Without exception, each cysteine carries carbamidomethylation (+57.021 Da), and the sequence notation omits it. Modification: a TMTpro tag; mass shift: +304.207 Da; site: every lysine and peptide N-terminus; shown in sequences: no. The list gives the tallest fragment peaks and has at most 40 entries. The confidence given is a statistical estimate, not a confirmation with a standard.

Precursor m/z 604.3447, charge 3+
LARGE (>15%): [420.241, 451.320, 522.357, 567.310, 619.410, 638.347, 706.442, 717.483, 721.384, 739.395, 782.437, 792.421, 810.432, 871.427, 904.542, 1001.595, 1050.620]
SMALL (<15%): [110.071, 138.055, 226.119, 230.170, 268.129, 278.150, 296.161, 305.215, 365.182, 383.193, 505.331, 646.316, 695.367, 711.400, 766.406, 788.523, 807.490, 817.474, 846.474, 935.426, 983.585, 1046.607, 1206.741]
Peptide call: DFATAPPTSPAK
Probability correct: 0.99
PTMs: only the fixed ones
Elemental formula: C70[13C]14H133N15[15N]4O24
Theoretical neutral mass: 1810.0122 Da
Mass error: +0.0 ppm
Explained intensity: 80%
Neutral mass: 1810.012 Da
Explained peaks: 278.150 = PPT-18 internal, 296.161 = PPT internal, 305.215 = whole tag, 383.193 = PPTS internal, 420.241 = b1, 451.320 = y1, 505.331 = y2-17, 522.357 = y2, 567.310 = b2, 619.410 = y3, 638.347 = b3, 706.442 = y4, 711.400 = a4, 721.384 = b4-18, 739.395 = b4, 782.437 = a5, 792.421 = b5-18, 807.490 = y5, 810.432 = b5, 904.542 = y6, 983.585 = y7-18, 1001.595 = y7

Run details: Derived from Rattus norvegicus. The sample: material: hippocampus; time: young adult (8 weeks old at start); tmt mix: ethanol gavage and water gavage rats; fraction: 3. Protease used: trypsin. Acquired on Q Exactive HF.